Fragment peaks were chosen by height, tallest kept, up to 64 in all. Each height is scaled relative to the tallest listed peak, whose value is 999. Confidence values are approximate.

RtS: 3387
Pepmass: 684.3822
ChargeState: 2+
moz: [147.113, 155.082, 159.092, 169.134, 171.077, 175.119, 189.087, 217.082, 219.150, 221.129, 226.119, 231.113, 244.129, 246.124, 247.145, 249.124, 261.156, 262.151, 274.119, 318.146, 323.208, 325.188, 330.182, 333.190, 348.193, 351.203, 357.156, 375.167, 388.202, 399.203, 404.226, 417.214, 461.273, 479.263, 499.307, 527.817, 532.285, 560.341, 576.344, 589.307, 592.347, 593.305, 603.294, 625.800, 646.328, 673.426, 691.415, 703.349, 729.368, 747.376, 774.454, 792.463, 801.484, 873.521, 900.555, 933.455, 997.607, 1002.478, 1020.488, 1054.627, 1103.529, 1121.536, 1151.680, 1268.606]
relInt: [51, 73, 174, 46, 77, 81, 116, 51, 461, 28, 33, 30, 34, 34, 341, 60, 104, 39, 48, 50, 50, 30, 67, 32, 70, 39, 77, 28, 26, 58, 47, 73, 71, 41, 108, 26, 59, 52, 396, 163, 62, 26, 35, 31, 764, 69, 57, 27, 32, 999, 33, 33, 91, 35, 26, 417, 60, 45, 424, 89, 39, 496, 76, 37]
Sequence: SEPGPVQIVTVNK
Probability: 99%
Modified residues: none
Molecular formula: C60H102N16O20
Share of listed intensity explained: 19%
Backbone bonds with an ion: 10 of 12
Measured neutral mass: 1366.750 Da
Residues the ladder does not order: S1-E2, T10-V11
Peak labels: y1 = 147.113, a2 = 189.087, b2 = 217.082, y2-NH3 = 244.129, y2 = 261.156, y4 = 461.273, y9++ = 499.307, y10++ = 527.817, y5 = 560.341, y11++ = 576.344, y6 = 673.426, y7 = 801.484, y8 = 900.555, y9 = 997.607, y10 = 1054.627, y11 = 1151.680
Probably co-isolated: VFTSWTGGGAAASR [z=2] - y1 = 175.119, b2 = 247.145, y2 = 262.151, y3 = 333.190, b3 = 348.193, y4 = 404.226, y6 = 532.285, y7 = 589.307, y8 = 646.328, y9 = 747.376, y10 = 933.455, y11 = 1020.488, y12 = 1121.536, y13 = 1268.606

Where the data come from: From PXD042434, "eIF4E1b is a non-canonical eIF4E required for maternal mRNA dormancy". Source organism: Danio rerio. Proteolytic enzyme: trypsin. The method of fragmentation was HCD.